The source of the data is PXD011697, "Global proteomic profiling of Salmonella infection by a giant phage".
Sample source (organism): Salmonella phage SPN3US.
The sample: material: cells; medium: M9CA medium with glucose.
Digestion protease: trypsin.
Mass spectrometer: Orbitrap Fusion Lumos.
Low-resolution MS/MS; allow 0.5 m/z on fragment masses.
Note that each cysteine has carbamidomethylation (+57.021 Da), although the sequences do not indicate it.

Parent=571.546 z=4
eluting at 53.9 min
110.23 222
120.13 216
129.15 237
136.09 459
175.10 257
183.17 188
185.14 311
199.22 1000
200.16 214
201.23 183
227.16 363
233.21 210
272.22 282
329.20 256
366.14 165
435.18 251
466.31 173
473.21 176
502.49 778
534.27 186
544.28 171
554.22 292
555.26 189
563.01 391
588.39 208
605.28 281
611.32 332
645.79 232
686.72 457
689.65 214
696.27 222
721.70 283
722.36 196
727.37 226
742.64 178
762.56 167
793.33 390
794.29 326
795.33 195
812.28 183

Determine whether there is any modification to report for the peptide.
Negative.

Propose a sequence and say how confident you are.
LLPEHAVAYDGNPLAQQHGPR
Estimated confidence: confident, 99%

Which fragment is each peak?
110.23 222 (?)
120.13 216 (?)
129.15 237 (?)
136.09 459 (Y immonium)
175.10 257 (y1+)
183.17 188 (?)
185.14 311 (?)
199.22 1000 (a2+)
200.16 214 (?)
201.23 183 (?)
227.16 363 (b2+)
233.21 210 (?)
272.22 282 (y2+)
329.20 256 (y3+)
366.14 165 (?)
435.18 251 (b4-H2O+)
466.31 173 (y4+)
473.21 176 (?)
502.49 778 (y9++)
534.27 186 (?)
544.28 171 (?)
554.22 292 (?)
555.26 189 (?)
563.01 391 (?)
588.39 208 (?)
605.28 281 (?)
611.32 332 (y17+++)
645.79 232 (y12++)
686.72 457 (y19+++)
689.65 214 (b13++)
696.27 222 (?)
721.70 283 (?)
722.36 196 (y6+)
727.37 226 (?)
742.64 178 (?)
762.56 167 (y14++)
793.33 390 (y7+)
794.29 326 (?)
795.33 195 (?)
812.28 183 (y15++)

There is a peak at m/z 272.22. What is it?
mz=272.22; ion=y2+; description=the last 2 residues (PR), charge 1+

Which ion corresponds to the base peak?
The peak at m/z 199.22 is the ion a2+, which here means the first 2 residues (LL), charge 1+, minus CO.

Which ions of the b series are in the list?
b2 and b13.